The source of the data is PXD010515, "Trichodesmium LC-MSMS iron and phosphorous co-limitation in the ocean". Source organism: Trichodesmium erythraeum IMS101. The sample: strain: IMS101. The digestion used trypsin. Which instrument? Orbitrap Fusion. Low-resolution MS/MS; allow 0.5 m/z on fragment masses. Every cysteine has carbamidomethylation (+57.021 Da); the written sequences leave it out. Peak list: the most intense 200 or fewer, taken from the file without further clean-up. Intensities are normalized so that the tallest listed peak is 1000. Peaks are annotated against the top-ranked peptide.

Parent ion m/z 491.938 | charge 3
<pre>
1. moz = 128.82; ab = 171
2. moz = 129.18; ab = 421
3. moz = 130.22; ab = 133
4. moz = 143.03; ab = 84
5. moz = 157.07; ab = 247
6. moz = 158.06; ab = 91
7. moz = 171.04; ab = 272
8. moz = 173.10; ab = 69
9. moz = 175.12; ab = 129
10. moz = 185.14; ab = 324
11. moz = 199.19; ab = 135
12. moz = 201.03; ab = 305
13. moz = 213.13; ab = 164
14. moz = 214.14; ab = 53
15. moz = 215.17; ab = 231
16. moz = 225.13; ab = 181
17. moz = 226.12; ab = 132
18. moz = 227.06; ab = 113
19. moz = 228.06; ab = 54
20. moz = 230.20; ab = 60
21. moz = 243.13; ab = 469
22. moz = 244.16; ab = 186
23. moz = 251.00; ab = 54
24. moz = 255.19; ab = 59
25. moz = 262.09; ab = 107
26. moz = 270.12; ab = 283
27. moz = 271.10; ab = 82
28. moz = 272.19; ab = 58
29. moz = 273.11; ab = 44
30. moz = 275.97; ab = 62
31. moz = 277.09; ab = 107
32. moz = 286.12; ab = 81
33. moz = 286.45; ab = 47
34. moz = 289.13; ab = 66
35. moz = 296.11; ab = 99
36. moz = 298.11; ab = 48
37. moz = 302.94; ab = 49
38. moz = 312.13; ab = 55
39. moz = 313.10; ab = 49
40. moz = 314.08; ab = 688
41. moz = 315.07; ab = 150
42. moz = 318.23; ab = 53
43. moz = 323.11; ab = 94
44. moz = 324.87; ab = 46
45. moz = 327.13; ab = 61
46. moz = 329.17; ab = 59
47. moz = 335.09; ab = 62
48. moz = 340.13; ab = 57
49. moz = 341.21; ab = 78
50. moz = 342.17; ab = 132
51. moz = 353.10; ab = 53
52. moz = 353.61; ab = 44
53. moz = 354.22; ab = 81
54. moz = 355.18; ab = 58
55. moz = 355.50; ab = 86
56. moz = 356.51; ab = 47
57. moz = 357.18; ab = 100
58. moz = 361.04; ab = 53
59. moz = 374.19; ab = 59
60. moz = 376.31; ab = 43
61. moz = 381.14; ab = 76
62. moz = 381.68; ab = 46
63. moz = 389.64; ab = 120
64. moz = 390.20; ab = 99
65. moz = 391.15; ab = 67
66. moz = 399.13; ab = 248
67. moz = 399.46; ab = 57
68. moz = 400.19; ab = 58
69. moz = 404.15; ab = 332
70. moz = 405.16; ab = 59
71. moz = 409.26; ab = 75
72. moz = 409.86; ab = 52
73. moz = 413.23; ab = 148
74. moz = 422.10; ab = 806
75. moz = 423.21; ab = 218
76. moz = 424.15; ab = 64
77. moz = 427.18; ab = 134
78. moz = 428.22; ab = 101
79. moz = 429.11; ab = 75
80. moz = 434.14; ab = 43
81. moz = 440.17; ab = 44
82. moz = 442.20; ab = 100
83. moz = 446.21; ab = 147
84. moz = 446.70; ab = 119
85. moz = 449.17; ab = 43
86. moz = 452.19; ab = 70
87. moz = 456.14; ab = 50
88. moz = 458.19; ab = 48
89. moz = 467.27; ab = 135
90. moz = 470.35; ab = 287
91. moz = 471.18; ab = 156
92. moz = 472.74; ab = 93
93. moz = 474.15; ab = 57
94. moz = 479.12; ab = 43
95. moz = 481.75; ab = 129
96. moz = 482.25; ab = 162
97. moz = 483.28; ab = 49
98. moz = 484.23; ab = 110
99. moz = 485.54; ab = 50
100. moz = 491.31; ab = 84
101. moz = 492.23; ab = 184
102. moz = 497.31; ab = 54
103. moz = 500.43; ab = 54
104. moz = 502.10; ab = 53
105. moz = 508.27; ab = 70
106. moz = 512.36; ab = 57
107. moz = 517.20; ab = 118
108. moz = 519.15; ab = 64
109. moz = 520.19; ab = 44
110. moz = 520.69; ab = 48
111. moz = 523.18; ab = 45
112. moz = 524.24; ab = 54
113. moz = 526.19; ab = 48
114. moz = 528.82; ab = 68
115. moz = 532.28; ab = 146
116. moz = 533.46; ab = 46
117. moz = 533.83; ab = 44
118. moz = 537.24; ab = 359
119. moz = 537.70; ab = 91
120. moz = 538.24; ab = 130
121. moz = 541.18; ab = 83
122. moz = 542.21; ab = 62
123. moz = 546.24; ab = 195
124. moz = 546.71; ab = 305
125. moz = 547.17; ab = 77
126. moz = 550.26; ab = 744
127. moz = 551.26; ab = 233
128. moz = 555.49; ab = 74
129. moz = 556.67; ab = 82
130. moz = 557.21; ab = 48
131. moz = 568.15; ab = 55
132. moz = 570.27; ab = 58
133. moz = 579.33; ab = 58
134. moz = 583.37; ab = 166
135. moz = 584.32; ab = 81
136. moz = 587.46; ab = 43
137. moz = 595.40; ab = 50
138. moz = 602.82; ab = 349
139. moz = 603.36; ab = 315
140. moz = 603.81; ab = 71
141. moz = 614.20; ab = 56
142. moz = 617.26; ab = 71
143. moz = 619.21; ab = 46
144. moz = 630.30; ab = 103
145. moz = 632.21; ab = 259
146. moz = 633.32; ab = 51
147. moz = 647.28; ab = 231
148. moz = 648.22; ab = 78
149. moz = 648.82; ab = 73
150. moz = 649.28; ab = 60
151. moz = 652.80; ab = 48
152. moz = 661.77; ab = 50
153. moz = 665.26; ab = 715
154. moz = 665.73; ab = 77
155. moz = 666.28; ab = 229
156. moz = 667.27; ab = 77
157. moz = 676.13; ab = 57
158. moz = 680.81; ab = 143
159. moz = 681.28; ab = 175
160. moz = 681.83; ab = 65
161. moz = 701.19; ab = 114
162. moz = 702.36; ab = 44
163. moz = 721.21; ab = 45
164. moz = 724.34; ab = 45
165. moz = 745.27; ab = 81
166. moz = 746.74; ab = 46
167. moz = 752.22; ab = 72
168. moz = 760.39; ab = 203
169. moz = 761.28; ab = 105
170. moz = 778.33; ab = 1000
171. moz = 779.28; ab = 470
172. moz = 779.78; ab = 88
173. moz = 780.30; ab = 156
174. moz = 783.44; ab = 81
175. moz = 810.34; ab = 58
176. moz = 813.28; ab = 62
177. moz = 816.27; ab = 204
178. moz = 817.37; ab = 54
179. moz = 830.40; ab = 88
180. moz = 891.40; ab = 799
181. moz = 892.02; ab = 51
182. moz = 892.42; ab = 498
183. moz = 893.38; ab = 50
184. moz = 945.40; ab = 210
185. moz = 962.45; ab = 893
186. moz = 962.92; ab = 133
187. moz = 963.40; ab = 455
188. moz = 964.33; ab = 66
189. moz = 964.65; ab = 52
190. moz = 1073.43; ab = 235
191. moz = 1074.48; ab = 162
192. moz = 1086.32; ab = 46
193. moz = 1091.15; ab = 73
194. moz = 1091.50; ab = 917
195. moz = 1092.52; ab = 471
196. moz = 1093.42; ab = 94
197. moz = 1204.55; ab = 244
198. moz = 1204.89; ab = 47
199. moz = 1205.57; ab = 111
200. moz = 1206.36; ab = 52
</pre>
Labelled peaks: y2 +DK (262.09) | y3 +C (422.10) | y4 +K (550.26) | y5 +D (665.26) | y6 +L (778.33) | y6^2+ (389.64) | y7 +L (891.40) | y7^2+ (446.21) | y8 +A (962.45) | y8^2+ (482.25) | y9 +E (1091.50) | y9^2+ (546.71) | y10 +I (1204.55) | y10^2+ (602.82) | y12^2+ +GV (681.28) | b2 +IG (171.04) | b3 +V (270.12) | b5 +IE (512.36) | b6 +A (583.37) | y3-18 (404.15) | y5-18 (647.28) | a2 (143.03) | a5 (484.23) | y3-18 isotope (405.16) | y3 isotope (423.21) | y4 isotope (551.26) | b6 isotope (584.32) | y6 isotope (779.28) | y9 isotope (1092.52)
Likeliest peptide: IGVIEALLDKCDK
Estimated confidence: 99%
Modified residues: only the fixed ones
Formula: C64H112N16O21S
Protein match: Phosphoglycerate kinase (pgk, Q10Z46)
Observed mass: 1472.792 Da